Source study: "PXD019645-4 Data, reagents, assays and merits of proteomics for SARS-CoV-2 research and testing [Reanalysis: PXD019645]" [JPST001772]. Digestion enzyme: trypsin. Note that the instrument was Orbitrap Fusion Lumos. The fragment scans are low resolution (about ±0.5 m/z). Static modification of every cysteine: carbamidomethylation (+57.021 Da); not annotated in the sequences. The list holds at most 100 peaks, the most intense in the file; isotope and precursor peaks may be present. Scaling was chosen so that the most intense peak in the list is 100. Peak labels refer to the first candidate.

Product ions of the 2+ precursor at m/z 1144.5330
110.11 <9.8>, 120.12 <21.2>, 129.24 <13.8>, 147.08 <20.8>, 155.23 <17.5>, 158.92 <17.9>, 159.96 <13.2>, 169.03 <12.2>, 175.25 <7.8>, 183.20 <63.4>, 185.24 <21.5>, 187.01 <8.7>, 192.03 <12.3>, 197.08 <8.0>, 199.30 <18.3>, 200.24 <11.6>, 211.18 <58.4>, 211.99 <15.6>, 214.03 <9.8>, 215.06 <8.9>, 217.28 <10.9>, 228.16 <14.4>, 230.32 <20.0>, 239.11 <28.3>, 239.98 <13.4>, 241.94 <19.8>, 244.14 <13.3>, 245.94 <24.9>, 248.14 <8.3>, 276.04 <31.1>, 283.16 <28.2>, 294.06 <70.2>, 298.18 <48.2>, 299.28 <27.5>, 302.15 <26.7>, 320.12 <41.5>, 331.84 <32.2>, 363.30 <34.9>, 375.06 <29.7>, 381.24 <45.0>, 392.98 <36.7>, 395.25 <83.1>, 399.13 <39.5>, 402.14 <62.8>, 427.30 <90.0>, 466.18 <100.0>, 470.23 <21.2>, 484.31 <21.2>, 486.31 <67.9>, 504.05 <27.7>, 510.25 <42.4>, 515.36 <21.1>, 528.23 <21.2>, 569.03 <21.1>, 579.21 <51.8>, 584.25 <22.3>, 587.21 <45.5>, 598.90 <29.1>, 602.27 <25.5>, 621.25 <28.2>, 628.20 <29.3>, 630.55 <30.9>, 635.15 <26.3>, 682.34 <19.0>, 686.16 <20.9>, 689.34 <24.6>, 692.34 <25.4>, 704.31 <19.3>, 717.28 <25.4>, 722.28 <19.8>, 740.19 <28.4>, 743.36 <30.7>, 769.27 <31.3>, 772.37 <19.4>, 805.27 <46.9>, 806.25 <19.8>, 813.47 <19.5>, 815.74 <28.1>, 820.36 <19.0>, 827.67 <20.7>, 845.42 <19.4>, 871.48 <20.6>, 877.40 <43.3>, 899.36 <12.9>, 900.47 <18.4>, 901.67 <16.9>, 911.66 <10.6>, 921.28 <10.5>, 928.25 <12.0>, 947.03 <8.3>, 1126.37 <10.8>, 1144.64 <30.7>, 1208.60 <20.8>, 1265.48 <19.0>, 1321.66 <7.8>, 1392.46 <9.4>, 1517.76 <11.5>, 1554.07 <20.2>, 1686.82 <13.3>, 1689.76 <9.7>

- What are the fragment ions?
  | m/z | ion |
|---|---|
| 147.08 | y1+ |
| 294.06 | y2+ |
| 395.25 | y3+ |
| 466.18 | y4+ |
| 579.21 | y5+ |
| 692.34 | y6+ |
| 820.36 | y7+ |
| 877.40 | y8+ |
| 1208.60 | y11+ |
| 1265.48 | y12+ |
| 187.01 | b2+ |
| 484.31 | b5+ |
| 276.04 | y2-H2O+ |
| 169.03 | b2-H2O+ |
| 158.92 | a2+ |
| 120.12 | imm. F |

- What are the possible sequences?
  GESPLTDCYGPFSGQLIATM[+15.9949]K (firm)